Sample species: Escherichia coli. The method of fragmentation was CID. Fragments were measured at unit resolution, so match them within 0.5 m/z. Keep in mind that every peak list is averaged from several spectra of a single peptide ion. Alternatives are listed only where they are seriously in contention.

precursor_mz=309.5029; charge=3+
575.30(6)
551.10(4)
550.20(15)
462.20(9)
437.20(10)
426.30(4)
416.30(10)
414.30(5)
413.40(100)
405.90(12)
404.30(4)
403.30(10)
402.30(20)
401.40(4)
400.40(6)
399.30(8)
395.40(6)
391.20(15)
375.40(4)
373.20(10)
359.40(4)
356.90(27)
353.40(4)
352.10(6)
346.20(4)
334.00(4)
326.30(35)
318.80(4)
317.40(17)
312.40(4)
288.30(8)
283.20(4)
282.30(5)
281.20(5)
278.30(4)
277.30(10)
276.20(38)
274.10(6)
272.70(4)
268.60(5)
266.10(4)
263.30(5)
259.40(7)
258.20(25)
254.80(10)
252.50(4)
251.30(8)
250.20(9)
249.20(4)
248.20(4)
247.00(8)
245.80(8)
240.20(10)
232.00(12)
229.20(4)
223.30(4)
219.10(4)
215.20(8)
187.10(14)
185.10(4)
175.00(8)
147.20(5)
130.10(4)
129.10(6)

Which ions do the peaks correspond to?
413.40 [y(7)++], 276.20 [y(2)], 326.30 [b(6)++], 356.90 [y(6)++], 258.20 [y(2)-H2O], 317.40 [b(6)-H2O++], 391.20 [y(3)], 187.10 [a(2)], 232.00 [y(4)++], 373.20 [y(3)-H2O], 462.20 [y(4)], 288.30 [y(5)++], 215.20 [b(2)], 575.30 [y(5)], 147.20 [y(1)]

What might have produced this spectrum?
TLHLADEK
P(correct): 0.99
Other contenders: none close

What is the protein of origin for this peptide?
Erythronate-4-phosphate dehydrogenase (pdxB, P05459), residues 185 to 192.

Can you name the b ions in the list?
b2 and b6.

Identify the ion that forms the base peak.
m/z 413.40 is identified as y(7)++, representing the last 7 residues (LHLADEK), charge 2+.

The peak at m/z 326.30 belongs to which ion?
The ion b(6)++ accounts for m/z 326.30: the first 6 residues (TLHLAD), charge 2+.